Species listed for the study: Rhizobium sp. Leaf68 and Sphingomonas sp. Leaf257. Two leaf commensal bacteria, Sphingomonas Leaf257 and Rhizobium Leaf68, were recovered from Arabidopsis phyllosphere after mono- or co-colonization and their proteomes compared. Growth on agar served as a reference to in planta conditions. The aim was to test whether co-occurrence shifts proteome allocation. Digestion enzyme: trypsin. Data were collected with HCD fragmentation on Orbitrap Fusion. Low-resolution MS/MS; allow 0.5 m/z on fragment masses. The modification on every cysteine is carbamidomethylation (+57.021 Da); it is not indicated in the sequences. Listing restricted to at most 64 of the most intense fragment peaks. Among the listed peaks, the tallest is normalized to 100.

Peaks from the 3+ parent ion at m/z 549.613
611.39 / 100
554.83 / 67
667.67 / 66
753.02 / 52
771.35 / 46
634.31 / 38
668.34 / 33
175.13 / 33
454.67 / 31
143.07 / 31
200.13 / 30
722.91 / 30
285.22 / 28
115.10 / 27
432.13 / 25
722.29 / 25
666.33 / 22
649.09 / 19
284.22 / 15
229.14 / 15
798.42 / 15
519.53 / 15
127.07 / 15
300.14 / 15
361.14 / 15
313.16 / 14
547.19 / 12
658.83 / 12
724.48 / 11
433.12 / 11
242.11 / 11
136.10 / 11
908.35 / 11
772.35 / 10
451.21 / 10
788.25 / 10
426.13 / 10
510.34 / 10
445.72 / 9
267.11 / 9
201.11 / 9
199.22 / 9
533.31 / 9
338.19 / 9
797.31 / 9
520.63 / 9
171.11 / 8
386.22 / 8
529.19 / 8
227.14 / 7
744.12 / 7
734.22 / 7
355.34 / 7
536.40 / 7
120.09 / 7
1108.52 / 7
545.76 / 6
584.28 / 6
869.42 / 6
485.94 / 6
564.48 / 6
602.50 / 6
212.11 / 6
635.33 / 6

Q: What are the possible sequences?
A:
#1 AAGLLIAEHHSADADR, firm, 99%

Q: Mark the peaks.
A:
611.39: y11^2
554.83: y10^2
667.67: y12^2
753.02: y14^2
771.35: y7
634.31: y6
175.13: y1
454.67: y8^2
143.07: b2
200.13: b3
285.22: a4
115.10: a2
519.53: y9^2
361.14: y3
313.16: b4
547.19: y5
658.83: y12-18^2
724.48: y13^2
908.35: y8
772.35: y7 13C
788.25: y15^2
510.34: y9-18^2
445.72: y8-18^2 or y12^3
386.22: y7^2
529.19: y5-18
744.12: y14-18^2
1108.52: y10
545.76: y10-18^2
602.50: y11-18^2
635.33: y6 13C